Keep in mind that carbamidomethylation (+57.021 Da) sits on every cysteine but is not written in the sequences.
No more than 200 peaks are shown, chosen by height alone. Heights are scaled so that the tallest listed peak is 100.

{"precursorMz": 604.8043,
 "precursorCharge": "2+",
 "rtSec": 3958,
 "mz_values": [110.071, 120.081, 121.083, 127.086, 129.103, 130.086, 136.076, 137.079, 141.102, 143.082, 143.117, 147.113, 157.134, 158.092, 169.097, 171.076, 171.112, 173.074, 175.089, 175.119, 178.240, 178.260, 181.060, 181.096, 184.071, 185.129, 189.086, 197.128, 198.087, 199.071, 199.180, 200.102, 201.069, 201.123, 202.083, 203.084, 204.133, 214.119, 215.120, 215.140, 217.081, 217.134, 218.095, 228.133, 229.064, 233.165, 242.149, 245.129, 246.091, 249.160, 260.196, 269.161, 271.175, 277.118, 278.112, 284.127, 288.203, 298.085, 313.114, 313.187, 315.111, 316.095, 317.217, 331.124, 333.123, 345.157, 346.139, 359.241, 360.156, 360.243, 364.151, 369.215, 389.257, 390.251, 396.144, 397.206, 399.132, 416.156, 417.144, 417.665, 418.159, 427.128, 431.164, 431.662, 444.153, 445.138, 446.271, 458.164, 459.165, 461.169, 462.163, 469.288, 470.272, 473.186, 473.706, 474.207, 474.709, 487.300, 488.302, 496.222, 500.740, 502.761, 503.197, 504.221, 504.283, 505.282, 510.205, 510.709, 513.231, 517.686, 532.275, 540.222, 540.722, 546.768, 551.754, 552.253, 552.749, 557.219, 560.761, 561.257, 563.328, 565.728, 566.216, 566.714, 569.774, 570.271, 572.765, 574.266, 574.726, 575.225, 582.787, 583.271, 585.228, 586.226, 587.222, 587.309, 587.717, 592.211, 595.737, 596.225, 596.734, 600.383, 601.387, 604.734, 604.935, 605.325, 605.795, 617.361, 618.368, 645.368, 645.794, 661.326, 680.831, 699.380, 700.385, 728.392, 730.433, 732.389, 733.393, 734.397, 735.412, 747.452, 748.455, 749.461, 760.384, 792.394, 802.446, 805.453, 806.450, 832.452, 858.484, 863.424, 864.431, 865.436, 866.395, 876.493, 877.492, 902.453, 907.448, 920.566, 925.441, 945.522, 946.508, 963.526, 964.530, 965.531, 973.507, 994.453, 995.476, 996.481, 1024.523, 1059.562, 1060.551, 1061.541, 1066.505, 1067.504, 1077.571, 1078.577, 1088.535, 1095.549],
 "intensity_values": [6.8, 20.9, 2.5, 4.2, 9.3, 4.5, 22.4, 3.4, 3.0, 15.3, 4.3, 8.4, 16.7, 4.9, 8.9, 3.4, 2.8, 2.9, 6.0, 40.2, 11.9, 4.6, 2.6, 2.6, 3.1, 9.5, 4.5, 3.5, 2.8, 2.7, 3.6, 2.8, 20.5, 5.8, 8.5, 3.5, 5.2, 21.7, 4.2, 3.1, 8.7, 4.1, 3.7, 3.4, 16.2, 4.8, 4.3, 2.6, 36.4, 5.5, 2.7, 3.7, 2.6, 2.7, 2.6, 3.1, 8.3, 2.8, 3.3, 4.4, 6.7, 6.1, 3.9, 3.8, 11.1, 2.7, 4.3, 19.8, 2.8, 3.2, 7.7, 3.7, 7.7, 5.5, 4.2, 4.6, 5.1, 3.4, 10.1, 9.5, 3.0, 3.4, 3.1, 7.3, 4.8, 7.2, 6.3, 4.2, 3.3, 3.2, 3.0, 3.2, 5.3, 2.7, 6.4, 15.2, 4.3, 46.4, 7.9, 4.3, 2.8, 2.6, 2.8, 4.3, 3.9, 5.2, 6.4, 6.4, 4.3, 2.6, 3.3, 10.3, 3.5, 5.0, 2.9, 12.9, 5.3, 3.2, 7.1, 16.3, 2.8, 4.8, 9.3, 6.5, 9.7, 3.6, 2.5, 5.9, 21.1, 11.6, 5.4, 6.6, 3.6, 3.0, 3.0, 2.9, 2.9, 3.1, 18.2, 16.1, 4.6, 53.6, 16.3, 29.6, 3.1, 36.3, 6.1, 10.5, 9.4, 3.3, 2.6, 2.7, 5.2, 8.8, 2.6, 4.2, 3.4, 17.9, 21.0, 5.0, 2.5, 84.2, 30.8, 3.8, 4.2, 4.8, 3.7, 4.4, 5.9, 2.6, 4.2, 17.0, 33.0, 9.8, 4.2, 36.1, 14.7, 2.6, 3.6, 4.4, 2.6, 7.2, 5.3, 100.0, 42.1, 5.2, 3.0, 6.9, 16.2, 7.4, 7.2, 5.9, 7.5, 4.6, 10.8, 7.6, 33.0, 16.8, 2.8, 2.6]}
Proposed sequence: MNSEFIQALR, probability 0.90
PTMs: none
Formula: C52H85N15O16S
Mass error: -6.5 ppm
Intensity explained: 46%
Cleavages seen: 9 of 9
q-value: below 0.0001
Labelled peaks: y8 = 963.53 | y6 = 747.45 | y5 = 600.38 | y4 = 487.30 | y8 iso1 = 964.53 | y1 = 175.12 | b2 = 246.09 | y7 = 876.49 | y9 = 1077.57 | y6 iso1 = 748.46 | imm. F = 120.08 | y3 = 359.24 | y9 iso1 = 1078.58 | int AL-CO = 157.13 | y5 iso1 = 601.39 | b2-NH3 = 229.06 | y7 iso1 = 877.49 | b3 = 333.12 | int AL = 185.13 | int SE = 217.08 | int NS = 202.08 | y2 = 288.20 | y4 iso1 = 488.30 | int SEF = 364.15 | y9-NH3 = 1060.55 | y8-H2O = 945.52 | b4-NH3 = 445.14 | b3-H2O = 315.11 | b3-NH3 = 316.10 | y9-H2O = 1059.56 | y4-NH3 = 470.27 | y8-NH3 = 946.51 | y8 iso2 = 965.53 | y1-NH3 = 158.09 | b4-H2O = 444.15 | int SE-CO = 189.09 | int IQA = 313.19 | int IQ = 242.15 | int SEF-H2O = 346.14 | y7-H2O = 858.48 | y6 iso2 = 749.46 | int NSE = 331.12 | a2 = 218.10 | int NSE-H2O = 313.11 | y3 iso1 = 360.24 | y4-H2O = 469.29 | int NS-H2O = 184.07 | b5-NH3 = 592.21 | b4 = 462.16 | int QA = 200.10 | int SE-H2O = 199.07 | int EF = 277.12 | y2-NH3 = 271.18 | imm. F iso1 = 121.08
Likely co-fragmented peptide: AAAMMDIDLTR, charge 2, m/z 604.29; its peaks: b2 = 143.08 | b3 = 214.12 | b4 = 345.16 | y5 = 617.36 | y6 = 732.39 | y7 = 863.42

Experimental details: Sampled organism(s): Moorella thermoacetica ATCC 39073. Recorded for this sample: strain: ATCC 39073. Enzyme: trypsin. Instrument and fragmentation method: Orbitrap Fusion Lumos, HCD.